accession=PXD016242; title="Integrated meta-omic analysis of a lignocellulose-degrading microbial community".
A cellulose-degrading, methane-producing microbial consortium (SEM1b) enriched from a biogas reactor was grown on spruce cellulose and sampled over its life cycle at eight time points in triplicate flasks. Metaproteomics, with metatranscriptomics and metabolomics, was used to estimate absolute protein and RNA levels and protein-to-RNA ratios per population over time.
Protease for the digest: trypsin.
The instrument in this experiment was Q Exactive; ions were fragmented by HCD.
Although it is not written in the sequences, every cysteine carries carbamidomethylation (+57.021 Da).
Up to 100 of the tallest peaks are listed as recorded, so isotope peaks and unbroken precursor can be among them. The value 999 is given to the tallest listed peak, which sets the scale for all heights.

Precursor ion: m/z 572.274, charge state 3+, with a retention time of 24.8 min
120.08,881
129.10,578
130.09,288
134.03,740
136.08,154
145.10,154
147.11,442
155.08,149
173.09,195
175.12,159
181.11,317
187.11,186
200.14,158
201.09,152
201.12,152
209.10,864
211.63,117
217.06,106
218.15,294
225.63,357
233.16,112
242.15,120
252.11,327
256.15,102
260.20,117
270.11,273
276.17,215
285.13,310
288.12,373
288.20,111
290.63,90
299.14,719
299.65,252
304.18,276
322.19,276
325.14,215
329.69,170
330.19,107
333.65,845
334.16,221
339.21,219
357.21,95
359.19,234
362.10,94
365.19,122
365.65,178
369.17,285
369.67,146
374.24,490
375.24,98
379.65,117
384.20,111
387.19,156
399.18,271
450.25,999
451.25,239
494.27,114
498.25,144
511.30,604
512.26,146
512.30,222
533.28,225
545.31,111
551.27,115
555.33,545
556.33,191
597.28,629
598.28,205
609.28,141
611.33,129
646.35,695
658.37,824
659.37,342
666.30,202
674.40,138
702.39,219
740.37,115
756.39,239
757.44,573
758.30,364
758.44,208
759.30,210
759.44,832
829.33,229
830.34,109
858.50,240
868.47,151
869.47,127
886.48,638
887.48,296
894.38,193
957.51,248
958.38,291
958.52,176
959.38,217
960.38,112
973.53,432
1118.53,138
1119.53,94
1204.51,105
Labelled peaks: no ion series assigned
Likeliest peptide: unassigned